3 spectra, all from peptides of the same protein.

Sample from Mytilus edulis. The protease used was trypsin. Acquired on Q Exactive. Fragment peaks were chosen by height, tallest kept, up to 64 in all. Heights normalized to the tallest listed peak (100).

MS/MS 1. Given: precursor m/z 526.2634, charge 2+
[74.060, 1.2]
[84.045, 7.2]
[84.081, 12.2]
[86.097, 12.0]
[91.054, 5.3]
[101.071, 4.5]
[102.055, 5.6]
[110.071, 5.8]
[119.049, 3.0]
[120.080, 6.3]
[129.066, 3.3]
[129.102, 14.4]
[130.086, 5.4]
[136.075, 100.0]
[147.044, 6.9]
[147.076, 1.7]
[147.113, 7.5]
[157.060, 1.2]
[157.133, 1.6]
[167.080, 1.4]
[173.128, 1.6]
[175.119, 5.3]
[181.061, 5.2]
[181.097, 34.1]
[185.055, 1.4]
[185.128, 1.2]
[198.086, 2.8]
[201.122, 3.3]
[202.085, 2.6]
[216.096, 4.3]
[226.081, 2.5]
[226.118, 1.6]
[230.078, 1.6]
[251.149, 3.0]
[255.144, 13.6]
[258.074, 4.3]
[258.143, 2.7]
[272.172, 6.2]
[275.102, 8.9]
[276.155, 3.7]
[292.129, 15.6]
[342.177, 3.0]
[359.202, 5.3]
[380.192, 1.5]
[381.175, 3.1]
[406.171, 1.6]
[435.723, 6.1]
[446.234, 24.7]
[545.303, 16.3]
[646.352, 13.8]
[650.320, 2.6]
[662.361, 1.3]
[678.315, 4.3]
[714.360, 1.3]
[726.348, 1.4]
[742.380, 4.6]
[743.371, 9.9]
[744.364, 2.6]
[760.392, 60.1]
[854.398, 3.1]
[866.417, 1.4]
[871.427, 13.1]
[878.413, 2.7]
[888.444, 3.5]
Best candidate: YQNTVSSPR (99%)
What each peak is:
- immonium T, 74.060
- immonium Q-NH3, 84.045
- immonium Q, 101.071
- immonium Y, 136.075
- int TV-CO, 173.128
- y1, 175.119
- int NT-H2O, 198.086
- int TV, 201.122
- int NT, 216.096
- y2-NH3, 255.144
- y2, 272.172
- b2-NH3, 275.102
- b2, 292.129
- y3-NH3, 342.177
- y3, 359.202
- b3, 406.171
- y8-H2O^2, 435.723
- y4, 446.234
- y5, 545.303
- y6, 646.352
- y7-H2O, 742.380
- y7-NH3, 743.371
- y7, 760.392
- y8-NH3, 871.427
- y8, 888.444

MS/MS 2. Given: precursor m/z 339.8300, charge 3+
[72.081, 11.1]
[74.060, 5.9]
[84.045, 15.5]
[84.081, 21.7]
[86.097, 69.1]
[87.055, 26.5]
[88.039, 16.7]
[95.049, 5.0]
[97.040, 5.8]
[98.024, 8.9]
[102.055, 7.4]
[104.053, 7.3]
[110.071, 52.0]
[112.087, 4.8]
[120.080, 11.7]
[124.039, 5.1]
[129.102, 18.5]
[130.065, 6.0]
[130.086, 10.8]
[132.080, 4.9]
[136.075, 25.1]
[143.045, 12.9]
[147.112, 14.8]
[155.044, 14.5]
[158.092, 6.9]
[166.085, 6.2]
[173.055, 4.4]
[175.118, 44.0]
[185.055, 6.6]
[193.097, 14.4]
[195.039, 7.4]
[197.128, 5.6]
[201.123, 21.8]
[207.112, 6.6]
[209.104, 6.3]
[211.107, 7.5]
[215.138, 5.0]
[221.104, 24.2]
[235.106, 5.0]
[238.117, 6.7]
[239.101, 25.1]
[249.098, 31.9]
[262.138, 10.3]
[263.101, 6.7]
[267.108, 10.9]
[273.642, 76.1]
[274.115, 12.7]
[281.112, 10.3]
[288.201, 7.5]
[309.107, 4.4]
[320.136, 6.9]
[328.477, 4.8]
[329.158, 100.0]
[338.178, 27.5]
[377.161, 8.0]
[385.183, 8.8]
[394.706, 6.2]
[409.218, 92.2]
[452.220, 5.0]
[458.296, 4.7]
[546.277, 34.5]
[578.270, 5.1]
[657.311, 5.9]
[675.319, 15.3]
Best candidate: NDLEHAYR (99%)
What each peak is:
- immonium E-H2O, 84.045
- immonium L/I, 86.097
- a1, 87.055
- immonium D, 88.039
- immonium E, 102.055
- immonium H, 110.071
- immonium R-NH3, 112.087
- immonium Y, 136.075
- y1-NH3, 158.092
- y1, 175.118
- int AY-CO, 207.112
- int HA, 209.104
- int AY, 235.106
- int EH-H2O, 249.098
- int EH, 267.108
- y4^2, 273.642
- y5-H2O^2, 329.158
- y2, 338.178
- y6^2, 394.706
- y3, 409.218
- y7^2, 452.220
- y4, 546.277
- y5-H2O, 657.311
- y5, 675.319

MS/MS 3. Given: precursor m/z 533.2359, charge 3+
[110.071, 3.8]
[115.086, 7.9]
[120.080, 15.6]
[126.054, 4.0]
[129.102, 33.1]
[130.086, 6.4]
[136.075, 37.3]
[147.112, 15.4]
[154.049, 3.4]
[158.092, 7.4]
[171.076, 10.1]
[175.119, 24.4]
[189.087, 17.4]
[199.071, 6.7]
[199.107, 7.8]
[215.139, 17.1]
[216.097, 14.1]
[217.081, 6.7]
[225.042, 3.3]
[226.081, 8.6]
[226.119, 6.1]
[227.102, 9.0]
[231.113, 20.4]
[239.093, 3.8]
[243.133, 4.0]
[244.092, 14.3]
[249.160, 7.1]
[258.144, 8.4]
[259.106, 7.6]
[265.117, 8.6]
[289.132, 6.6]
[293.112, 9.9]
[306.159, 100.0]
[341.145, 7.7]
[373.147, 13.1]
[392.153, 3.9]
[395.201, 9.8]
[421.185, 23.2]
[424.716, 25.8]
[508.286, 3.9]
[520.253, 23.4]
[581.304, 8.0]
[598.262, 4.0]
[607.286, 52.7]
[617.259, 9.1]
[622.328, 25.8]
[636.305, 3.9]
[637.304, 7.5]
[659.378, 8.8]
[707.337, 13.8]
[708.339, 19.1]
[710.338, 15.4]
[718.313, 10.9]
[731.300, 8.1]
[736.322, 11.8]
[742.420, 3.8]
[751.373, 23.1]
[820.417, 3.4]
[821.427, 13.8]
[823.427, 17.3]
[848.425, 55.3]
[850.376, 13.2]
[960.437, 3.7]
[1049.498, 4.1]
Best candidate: QFDKDNNESVDMR (99%)
What each peak is:
- immonium F, 120.080
- y1-NH3, 158.092
- y1, 175.119
- b2-NH3, 259.106
- y2-NH3, 289.132
- y2, 306.159
- b3-H2O, 373.147
- y3, 421.185
- y4, 520.253
- y5, 607.286
- b5-NH3, 617.259
- y6-H2O, 718.313
- b6-NH3, 731.300
- y6, 736.322
- y7, 850.376
Another precursor seems to contribute: SEPENLGYR, 2+, precursor 532.75. Ions: b2 217.081, y3 395.201, y4 508.286, y5 622.328, y6 751.373, y7 848.425

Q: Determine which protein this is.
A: Adenylate cyclase type 9 (MEDL_18127, A0A8S3RER8).

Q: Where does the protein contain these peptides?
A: QFDKDNNESVDMR (401-413), NDLEHAYR (668-675), YQNTVSSPR (684-692).

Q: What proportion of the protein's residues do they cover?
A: Residue count: 30 covered of 1132 total (3%).